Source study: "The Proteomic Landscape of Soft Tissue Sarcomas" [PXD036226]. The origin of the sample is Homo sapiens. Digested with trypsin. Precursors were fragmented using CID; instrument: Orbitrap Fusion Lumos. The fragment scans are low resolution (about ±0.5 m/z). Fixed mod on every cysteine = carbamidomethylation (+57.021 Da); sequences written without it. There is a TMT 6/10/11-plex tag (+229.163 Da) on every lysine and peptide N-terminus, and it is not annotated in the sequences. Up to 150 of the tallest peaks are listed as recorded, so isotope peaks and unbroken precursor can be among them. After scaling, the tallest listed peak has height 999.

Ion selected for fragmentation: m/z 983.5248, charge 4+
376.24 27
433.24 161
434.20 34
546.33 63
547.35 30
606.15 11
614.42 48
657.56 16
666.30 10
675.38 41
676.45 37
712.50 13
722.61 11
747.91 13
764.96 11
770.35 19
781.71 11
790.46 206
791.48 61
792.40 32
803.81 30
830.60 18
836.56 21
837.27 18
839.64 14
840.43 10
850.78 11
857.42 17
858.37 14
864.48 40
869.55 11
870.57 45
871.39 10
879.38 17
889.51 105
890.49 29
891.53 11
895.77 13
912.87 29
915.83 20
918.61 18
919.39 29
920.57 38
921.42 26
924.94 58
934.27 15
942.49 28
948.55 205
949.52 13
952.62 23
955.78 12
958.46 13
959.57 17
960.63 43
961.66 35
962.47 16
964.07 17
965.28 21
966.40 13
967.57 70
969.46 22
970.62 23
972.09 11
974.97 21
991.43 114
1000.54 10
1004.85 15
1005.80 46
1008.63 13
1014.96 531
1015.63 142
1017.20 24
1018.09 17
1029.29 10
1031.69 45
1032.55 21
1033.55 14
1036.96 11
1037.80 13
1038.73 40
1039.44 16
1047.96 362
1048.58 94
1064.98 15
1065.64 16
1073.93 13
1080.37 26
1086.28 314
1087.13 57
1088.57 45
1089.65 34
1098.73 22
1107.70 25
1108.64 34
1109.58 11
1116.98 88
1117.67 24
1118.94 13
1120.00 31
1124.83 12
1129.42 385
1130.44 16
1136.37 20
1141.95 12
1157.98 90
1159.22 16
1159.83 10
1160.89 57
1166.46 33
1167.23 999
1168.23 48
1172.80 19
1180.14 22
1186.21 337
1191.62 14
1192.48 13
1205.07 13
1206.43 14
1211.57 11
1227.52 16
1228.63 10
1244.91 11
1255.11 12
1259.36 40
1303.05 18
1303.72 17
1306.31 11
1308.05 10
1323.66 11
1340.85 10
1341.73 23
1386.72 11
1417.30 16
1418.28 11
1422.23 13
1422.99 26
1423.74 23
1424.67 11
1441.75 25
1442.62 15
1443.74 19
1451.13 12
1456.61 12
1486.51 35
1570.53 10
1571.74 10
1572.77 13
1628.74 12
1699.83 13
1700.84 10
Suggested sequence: WSGPLSLQEVDEQPQHPLHVTYAGAAVDELGK via the M+1 peak, more likely than not; WSGPLSLQEVDEQPQ(deam)HPLHVTYAGAAVDELGK, less likely
Marked peaks, taking the likeliest candidate:
y1 376.24
y2 433.24
y2 M+1 434.20
y3 546.33
y3 M+1 547.35
y4 675.38
y5 790.46
y5 M+1 791.48
y6 889.51
y6 M+1 890.49
b23^3+ 948.55
b7-H2O 952.62
y7 960.63
b7 970.62
b26^3+ 1014.96
y8 1031.69
y8 M+1 1032.55
b27^3+ 1047.96
y27-H2O^3+ or y27-NH3^3+ 1048.58
y9 1088.57
y9 M+1 1089.65
b8 1098.73
y19^2+ 1116.98
b11 1441.75
b11 M+1 1442.62